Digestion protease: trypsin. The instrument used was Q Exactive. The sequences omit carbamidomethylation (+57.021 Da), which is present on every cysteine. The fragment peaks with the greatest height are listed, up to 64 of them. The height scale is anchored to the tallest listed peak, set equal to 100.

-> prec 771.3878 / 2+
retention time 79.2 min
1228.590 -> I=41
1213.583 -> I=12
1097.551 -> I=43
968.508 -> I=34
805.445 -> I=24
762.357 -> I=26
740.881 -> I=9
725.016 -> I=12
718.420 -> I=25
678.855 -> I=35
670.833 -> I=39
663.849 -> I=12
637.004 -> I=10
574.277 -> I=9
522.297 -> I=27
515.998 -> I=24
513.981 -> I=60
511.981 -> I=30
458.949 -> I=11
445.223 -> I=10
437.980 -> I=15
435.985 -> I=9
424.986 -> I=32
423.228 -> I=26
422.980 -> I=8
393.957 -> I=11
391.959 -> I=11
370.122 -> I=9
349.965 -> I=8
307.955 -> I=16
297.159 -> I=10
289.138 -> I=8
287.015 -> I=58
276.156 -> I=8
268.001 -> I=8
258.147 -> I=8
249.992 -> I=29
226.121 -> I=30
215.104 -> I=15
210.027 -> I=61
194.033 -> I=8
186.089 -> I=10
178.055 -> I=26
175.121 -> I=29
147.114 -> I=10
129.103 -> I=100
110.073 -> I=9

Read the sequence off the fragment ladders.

Neutral precursor mass: 1540.761 Da, from m/z 771.3878 at charge 2+.

y ladder, read from the C-terminal end, beginning with water plus a proton (19.018):
y1 147.114: +128.096 = K
y2 276.156: +129.042 = E
y3 423.228: +147.072 = F
y4 522.297: +99.069 = V
y6 718.420: +196.123 = maybe P + V; order not shown
y7 805.445: +87.025 = S
y8 968.508: +163.063 = Y
y9 1097.551: +129.043 = E
y10 1228.590: +131.039 = M
End of the y ladder to MH+: 313.18 = a gap, not read here

Take a proton (1.007) as the start and read the b series from the N-terminus:
b2 186.089: +185.082 = maybe A + N, or G + Q; order not shown
b4 445.223: +259.134 = maybe K + M; order not shown
b5 574.277: +129.054 = E

From b 186.089, y 1228.590 and the neutral mass: 128.10 = K

Putting the steps together: <185.082>KMEYS<196.123>VFEK. This is not a full sequence.

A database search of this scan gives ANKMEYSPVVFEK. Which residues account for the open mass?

185.082 = AN (calculated 185.080)
196.123 = PV (calculated 196.121)
Total: 1540.760 Da calculated, 1540.761 Da from the precursor.

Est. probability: 99%
Peak annotations:
129.103  y1-18
1097.551  y9
1228.590  y10
678.855  y11(2+)
968.508  y8
522.297  y4
423.228  y3
718.420  y6
805.445  y7
147.114  y1
297.159  b3-17
445.223  b4
186.089  b2
574.277  b5
276.156  y2
258.147  y2-18